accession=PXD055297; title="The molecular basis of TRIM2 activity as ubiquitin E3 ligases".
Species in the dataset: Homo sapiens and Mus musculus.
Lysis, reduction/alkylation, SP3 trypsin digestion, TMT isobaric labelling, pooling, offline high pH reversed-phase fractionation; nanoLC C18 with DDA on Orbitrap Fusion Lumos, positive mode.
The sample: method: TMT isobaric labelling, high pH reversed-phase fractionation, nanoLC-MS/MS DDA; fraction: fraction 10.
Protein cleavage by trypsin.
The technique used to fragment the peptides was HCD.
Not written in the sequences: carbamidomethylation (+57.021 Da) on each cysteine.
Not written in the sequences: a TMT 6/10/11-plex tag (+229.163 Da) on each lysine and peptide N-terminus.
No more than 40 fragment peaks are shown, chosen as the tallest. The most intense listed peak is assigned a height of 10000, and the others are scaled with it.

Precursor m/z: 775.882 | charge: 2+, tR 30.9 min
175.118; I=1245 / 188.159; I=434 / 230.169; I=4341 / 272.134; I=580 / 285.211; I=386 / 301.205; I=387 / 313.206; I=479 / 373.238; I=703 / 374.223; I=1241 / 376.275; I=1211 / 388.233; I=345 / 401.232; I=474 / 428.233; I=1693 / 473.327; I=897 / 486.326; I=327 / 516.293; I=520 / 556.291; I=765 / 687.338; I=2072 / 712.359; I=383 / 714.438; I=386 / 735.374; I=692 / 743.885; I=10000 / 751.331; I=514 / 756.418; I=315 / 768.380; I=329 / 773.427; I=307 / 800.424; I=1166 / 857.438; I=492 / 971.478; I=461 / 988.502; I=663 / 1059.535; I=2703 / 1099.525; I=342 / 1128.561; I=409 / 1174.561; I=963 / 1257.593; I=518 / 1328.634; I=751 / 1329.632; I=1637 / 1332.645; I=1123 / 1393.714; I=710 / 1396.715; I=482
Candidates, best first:
- M(+15.99)DAGMIGNQVNR (0.99)
Formula: C59[13C]4H108N19[15N]O21S2; Calculated monoisotopic mass: 1549.7544 Da; Intensity explained: 61%; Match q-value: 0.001; Precursor neutral mass: 1549.749 Da; Order taken from the database: G4-M5, I6-N8, V10-N11
Annotation: y1 = 175.12 | tag ion = 230.17 | y2-NH3 = 272.13 | y3 = 388.23 | b2-CH4SO = 428.23 | y4 = 516.29 | b4-CH4SO = 556.29 | precursor-CH4SO(2+) = 743.89 | b5 = 751.33 | y7 = 800.42 | b7-CH4SO = 857.44 | y9-NH3 = 971.48 | y9 = 988.50 | y10 = 1059.54 | y11 = 1174.56